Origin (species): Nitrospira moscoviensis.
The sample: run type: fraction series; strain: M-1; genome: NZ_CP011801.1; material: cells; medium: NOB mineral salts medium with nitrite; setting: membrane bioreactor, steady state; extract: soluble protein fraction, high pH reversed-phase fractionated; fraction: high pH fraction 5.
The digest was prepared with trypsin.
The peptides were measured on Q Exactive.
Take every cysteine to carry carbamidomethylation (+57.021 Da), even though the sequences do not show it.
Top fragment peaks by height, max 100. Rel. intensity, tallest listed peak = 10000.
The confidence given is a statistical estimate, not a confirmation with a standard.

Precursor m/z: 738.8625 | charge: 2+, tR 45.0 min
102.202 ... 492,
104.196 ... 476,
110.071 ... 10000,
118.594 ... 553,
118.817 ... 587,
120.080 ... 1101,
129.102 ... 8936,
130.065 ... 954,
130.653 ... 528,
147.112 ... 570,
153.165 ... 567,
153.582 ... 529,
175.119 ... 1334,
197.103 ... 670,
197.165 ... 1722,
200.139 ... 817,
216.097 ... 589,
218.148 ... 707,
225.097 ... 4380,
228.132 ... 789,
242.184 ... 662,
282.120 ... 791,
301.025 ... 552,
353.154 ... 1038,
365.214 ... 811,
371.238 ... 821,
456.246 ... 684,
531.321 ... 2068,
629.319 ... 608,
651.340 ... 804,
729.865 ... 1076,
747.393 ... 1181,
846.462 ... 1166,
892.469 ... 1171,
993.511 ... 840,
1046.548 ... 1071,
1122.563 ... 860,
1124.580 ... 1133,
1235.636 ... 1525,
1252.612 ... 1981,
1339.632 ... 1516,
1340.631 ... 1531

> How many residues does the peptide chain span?
It has 14 residues.

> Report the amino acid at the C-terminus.
Arginine (R)

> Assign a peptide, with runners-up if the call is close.
HSGAMFVTDVAVSR
Confidence in the match: 99%

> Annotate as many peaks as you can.
175.12	y1
531.32	y5
747.39	y7
846.46	y8
1124.58	y10
1252.61	y12
225.10	b2
282.12	b3
353.15	b4
629.32	y6-NH3
197.10	a2
729.87	precursor-H2O^2+
216.10	internal SGA
110.07	imm(H)
120.08	imm(F)

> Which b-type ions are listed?
b2, b3 and b4.